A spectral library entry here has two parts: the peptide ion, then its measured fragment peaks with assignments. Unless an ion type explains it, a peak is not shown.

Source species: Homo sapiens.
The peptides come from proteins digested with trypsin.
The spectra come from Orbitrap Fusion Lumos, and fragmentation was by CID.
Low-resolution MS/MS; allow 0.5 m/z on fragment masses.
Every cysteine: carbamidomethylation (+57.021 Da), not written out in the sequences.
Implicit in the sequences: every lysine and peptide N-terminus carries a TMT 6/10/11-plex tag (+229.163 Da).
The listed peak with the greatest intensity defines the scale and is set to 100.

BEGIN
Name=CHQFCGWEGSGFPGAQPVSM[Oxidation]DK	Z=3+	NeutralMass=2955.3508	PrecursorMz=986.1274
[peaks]
376.34 [12] [y1]
461.37 [8] [y6^2+]
527.36 [4] [b2]
637.76 [44] [y10^2+]
638.52 [94] [y3]
668.05 [22] [b8^2+]
702.35 [4] [y11-H2O^2+]
711.58 [9] [y11^2+]
725.43 [16] [y4]
768.77 [44] [b11^2+]
824.49 [4] [y5]
842.22 [77] [b12^2+]
890.60 [6] [b13^2+]
921.48 [95] [y6]
922.48 [52] [y6 M+1]
962.51 [4] [b5]
1018.77 [50] [b16^2+]
1019.53 [100] [b6]
1020.46 [7] [b6 M+1]
1049.54 [19] [y7]
1050.57 [12] [y7 M+1]
1160.25 [4] [b19^2+]
1177.54 [9] [y9 or a7]
1205.51 [8] [b7]
1206.48 [6] [b7 M+1]
1274.62 [50] [y10]
1334.48 [10] [b8]
1335.56 [8] [b8 M+1]
1682.70 [18] [b12]
END
Chance of being right: 0.99

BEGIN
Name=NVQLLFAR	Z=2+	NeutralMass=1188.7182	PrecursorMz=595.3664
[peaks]
175.11 [12] [y1]
229.11 [6] [y2-NH3]
246.03 [2] [y2]
316.14 [7] [a1]
344.14 [23] [b1]
376.19 [32] [y3-NH3]
377.25 [6] [y3-NH3 M+1]
393.22 [9] [y3]
415.29 [9] [a2]
443.24 [22] [b2]
489.31 [16] [y4-NH3]
506.28 [14] [y4]
543.23 [3] [a3]
571.32 [35] [b3]
572.34 [3] [b3 M+1]
586.61 [80] [p-H2O^2+]
684.42 [70] [b4]
685.33 [4] [b4 M+1]
747.42 [35] [y6]
779.41 [3] [b5-H2O]
797.51 [100] [b5]
798.46 [4] [b5 M+1]
846.47 [39] [y7]
847.30 [4] [y7 M+1]
916.55 [5] [a6]
944.56 [49] [b6]
945.39 [4] [b6 M+1]
987.63 [3] [a7]
1015.58 [46] [b7]
1016.57 [4] [b7 M+1]
END
Chance of being right: 0.99

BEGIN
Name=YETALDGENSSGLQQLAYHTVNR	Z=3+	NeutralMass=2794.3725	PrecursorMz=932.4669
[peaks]
388.22 [11] [y3]
489.28 [39] [y4]
490.37 [10] [y4 M+1]
522.21 [14] [b2]
626.31 [65] [y5]
627.33 [28] [y5 M+1]
694.40 [36] [b4]
695.40 [11] [b4 M+1]
787.90 [19] [y14^2+]
789.40 [100] [y6]
790.41 [40] [y6 M+1]
807.39 [59] [b5]
808.47 [24] [b5 M+1]
860.41 [73] [y7]
861.39 [52] [y7 M+1]
912.38 [43] [b15^2+]
922.41 [52] [b6]
923.49 [32] [b6 M+1]
959.66 [17] [b16-H2O^2+]
968.78 [55] [b16^2+]
973.50 [35] [y8]
974.44 [26] [y8 M+1]
979.59 [10] [b7]
1004.44 [41] [b17^2+]
1085.71 [13] [b18^2+]
1101.52 [48] [y9]
1102.57 [33] [y9 M+1]
1108.53 [51] [b8]
1109.55 [39] [b8 M+1]
1154.23 [26] [b19^2+]
1222.49 [30] [b9]
1229.61 [28] [y10]
1291.59 [11] [b10-H2O]
1309.61 [12] [b10]
1311.62 [38] [b22^2+]
1453.56 [27] [b12]
1454.54 [18] [b12 M+1]
1566.76 [21] [b13]
1567.62 [22] [b13 M+1]
1694.73 [10] [b14]
END
Chance of being right: 0.99